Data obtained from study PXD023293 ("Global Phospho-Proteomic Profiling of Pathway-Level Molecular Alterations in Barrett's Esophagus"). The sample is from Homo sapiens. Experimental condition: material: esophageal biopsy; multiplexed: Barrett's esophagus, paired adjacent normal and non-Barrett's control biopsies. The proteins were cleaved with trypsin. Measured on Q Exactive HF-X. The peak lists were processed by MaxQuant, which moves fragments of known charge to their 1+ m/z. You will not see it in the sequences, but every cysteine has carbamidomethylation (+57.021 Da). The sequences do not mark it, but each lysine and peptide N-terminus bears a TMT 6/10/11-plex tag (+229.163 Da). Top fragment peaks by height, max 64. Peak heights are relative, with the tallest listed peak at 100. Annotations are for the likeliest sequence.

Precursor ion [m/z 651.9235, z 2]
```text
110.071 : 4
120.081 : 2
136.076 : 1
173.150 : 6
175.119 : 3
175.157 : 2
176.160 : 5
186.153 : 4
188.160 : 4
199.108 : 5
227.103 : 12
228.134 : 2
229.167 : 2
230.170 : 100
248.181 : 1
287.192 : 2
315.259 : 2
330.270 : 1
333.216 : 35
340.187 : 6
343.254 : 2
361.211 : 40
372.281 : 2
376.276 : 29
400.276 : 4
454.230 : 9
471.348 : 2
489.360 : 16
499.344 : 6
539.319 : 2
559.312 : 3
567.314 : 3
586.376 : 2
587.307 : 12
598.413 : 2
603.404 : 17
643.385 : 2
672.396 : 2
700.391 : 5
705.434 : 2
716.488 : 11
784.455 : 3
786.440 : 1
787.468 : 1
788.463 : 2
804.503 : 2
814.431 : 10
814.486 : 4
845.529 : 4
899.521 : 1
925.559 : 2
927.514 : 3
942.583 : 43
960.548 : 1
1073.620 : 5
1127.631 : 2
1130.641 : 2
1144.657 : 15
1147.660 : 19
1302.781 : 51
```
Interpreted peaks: 376.276: y1, 489.360: y2, 705.434: y4, 804.503: y5, 287.192: b1, 400.276: b2, 499.344: b3, 598.413: b4, 814.486: b6, 586.376: y3-H2O, 372.281: a2, 471.348: a3, 230.170: cleaved tag
Peptide: GLVVTDLK, probability 0.90
Modified residues: only the fixed ones; Elemental formula: C54[13C]8H109N11[15N]2O16; Calculated mass: 1301.8324 Da; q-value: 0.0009; Protein: Chitinase domain-containing protein 1 (CHID1, Q9BWS9); Location: 49-56; Neutral mass: 1301.832 Da